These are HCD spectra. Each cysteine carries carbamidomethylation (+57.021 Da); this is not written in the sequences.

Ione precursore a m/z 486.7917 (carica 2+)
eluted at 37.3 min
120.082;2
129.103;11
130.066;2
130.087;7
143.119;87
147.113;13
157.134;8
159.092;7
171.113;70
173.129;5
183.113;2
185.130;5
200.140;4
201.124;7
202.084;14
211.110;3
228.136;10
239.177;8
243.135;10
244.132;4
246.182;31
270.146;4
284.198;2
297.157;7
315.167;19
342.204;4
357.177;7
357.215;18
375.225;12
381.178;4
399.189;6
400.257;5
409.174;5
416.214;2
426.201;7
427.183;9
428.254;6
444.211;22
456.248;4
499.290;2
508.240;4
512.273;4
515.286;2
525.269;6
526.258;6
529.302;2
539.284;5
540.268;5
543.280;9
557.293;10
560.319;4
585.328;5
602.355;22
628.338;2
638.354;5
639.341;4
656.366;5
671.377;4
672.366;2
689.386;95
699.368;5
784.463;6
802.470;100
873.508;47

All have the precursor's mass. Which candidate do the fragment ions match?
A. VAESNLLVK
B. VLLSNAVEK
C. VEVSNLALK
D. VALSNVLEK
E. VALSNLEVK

Candidate E: VALSNLEVK. Matched fragment ions of the b and y series: 5 for A, 3 for B, 2 for C, 7 for D and 9 for E.

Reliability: confident
Annotated peaks: {"129.103": "y1-H2O", "130.087": "y1-NH3", "143.119": "a2", "147.113": "y1", "157.134": "int. AL-CO", "171.113": "b2", "173.129": "int. LS-CO", "183.113": "int. LS-H2O", "185.130": "int. AL", "200.140": "int. NL-CO", "201.124": "int. LS", "202.084": "int. SN", "228.136": "int. NL", "243.135": "int. LE", "246.182": "y2", "284.198": "b3", "297.157": "int. LSN-H2O", "315.167": "int. LSN", "342.204": "int. LEV", "357.177": "int. NLE", "357.215": "y3-H2O", "375.225": "y3", "428.254": "y8-H2O(2+)", "444.211": "int. SNLE", "456.248": "int. NLEV", "585.328": "y5-NH3", "602.355": "y5", "671.377": "y6-H2O", "672.366": "y6-NH3", "689.386": "y6", "784.463": "y7-H2O", "802.470": "y7", "873.508": "y8"}